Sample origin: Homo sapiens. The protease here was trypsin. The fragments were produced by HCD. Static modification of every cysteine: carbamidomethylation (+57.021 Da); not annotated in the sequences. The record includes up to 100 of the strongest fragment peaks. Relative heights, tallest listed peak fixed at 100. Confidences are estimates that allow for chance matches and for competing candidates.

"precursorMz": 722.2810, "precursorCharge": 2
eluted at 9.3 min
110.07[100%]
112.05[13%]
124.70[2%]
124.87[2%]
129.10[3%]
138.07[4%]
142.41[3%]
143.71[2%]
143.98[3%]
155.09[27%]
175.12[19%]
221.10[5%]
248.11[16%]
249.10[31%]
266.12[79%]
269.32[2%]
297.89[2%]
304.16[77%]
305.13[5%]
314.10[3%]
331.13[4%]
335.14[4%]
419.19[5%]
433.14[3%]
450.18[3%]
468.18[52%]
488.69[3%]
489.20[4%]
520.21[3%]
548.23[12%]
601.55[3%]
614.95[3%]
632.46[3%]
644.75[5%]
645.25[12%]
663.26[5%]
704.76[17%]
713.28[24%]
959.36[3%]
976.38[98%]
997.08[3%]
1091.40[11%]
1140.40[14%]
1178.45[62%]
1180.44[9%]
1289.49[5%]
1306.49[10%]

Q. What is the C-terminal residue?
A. Arginine (R)

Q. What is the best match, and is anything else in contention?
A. HQSDPSEDEDER (prob. 0.90)

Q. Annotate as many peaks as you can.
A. imm(H) = 110.07; y_1 = 175.12; b_2-H2O = 248.11; b_2-NH3 = 249.10; b_2 = 266.12; y_2 = 304.16; int(QSD) = 331.13; b_3-H2O = 335.14; y_3 = 419.19; b_4-H2O = 450.18; b_4 = 468.18; y_8(2+) = 488.69; y_4 = 548.23; y_11-H2O(2+) = 644.75; y_5-H2O = 645.25; y_5 = 663.26; prec-H2O(2+) = 713.28; y_8-NH3 = 959.36; y_8 = 976.38; y_9 = 1091.40; b_10 = 1140.40; y_10 = 1178.45; y_11 = 1306.49

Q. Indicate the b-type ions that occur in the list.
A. b2, b4 and b10.

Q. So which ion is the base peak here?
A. m/z 110.07 is labelled imm(H), which refers to the immonium ion of histidine.

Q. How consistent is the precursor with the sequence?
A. The m/z should be 722.2846 in theory, so the error is -4.9 ppm.